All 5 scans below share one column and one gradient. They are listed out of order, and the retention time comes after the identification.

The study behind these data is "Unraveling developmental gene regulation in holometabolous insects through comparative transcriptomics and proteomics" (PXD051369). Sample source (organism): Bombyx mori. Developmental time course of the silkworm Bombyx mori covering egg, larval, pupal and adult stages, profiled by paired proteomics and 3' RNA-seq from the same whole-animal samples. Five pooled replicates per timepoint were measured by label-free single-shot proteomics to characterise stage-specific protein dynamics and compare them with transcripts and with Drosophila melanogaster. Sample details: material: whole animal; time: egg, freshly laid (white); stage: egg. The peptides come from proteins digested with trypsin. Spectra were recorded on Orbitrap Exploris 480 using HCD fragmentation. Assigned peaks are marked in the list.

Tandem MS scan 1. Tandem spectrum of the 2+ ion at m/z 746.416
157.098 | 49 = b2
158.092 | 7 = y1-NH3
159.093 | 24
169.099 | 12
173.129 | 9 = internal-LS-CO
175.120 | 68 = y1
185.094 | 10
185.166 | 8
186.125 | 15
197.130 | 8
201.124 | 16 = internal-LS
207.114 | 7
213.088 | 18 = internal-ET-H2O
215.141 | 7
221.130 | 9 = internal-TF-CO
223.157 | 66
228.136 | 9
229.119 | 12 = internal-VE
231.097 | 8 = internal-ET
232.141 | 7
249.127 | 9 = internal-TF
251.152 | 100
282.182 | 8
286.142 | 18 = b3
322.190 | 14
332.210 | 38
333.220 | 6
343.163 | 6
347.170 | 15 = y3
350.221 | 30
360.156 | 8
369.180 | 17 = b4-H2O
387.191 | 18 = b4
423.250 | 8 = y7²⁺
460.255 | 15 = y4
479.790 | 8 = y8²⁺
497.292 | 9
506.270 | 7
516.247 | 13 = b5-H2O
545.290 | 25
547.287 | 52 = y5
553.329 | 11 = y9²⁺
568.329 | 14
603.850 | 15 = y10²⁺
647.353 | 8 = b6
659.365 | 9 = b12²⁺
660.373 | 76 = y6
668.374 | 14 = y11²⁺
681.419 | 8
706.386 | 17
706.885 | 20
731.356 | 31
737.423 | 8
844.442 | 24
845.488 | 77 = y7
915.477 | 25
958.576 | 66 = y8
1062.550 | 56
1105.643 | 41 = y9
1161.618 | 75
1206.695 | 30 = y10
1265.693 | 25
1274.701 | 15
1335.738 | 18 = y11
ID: GVETFLK(cam)LSLGDR
Estimated confidence: 90%
Eluted at 101.1 min

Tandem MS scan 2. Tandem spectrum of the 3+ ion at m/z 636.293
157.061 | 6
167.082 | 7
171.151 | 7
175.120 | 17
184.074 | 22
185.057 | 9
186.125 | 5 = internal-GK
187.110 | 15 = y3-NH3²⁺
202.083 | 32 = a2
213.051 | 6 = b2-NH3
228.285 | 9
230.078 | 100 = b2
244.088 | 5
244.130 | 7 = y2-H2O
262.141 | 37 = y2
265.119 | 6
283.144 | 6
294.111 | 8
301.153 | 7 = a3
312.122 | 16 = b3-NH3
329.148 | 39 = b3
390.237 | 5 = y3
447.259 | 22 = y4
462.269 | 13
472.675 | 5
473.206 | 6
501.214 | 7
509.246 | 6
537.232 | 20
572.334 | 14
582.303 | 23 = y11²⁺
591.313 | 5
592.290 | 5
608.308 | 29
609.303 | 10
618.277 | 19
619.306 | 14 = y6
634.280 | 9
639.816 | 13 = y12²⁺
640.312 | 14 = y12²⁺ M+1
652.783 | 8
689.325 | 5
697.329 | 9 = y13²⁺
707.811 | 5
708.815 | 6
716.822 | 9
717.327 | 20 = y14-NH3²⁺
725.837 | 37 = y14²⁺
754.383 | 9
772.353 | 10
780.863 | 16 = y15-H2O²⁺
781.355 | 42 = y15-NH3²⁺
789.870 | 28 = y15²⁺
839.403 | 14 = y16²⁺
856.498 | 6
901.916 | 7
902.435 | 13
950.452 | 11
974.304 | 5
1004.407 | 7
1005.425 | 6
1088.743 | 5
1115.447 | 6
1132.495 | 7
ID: NDVQGDDGRPAYGDGKDK
Estimated confidence: 99%
Eluted at 24.7 min

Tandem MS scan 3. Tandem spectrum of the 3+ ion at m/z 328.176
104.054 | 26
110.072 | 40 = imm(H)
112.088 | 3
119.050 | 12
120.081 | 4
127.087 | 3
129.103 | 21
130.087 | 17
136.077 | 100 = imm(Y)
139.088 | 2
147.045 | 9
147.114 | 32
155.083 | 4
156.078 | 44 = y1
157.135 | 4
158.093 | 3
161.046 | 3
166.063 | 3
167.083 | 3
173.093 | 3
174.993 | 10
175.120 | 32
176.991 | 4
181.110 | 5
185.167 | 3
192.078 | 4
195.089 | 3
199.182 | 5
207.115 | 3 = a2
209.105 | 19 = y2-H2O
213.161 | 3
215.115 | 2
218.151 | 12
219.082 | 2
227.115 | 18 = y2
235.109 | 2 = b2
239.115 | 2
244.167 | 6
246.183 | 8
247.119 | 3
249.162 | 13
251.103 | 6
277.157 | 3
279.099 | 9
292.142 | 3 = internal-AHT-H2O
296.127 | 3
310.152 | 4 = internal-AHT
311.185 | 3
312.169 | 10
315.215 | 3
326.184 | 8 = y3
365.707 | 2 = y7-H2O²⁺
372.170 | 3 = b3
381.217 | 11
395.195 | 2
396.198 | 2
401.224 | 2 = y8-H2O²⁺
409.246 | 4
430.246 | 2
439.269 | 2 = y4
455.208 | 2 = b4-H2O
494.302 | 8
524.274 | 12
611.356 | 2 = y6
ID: YAHTAIVAH
Estimated confidence: 99%
Eluted at 31.8 min

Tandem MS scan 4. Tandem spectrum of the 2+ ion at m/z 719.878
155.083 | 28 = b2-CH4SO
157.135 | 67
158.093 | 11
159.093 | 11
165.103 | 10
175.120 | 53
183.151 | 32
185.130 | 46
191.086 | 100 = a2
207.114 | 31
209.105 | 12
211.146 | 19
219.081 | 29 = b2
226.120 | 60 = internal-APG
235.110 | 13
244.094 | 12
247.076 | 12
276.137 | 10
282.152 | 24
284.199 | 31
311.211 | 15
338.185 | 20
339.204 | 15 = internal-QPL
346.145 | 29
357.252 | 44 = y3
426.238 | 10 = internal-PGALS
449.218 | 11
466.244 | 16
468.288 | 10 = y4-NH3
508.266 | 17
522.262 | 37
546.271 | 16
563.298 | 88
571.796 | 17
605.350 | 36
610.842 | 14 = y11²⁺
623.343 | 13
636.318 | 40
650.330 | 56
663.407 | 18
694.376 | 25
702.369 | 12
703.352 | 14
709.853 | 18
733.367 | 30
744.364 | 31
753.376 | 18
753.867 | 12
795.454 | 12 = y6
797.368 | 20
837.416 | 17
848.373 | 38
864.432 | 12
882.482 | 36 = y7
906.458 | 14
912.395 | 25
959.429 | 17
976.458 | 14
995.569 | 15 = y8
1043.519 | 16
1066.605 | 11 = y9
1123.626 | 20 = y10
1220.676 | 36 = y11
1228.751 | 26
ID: M(ox)APGALSFYQPLK
Estimated confidence: 99%
Eluted at 93.0 min

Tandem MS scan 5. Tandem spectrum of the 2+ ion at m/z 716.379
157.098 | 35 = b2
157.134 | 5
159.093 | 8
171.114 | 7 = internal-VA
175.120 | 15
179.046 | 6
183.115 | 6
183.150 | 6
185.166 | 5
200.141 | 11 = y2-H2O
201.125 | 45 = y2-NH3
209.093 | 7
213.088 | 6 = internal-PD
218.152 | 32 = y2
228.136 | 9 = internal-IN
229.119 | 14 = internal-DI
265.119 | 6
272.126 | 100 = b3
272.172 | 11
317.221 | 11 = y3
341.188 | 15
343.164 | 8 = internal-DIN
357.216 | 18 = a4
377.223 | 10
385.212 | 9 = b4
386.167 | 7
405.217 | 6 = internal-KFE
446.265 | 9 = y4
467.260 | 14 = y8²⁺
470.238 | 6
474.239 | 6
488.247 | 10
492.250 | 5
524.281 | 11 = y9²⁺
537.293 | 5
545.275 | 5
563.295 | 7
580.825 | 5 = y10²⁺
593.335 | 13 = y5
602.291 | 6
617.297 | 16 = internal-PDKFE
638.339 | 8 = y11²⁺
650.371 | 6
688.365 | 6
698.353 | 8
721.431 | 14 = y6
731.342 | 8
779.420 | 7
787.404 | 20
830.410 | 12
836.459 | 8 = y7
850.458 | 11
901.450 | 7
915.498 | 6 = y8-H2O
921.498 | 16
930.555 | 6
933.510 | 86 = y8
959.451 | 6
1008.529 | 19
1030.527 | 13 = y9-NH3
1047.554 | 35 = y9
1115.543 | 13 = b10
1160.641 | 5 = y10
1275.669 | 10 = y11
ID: GVDINPDKFEVAK
Estimated confidence: 99%
Eluted at 93.4 min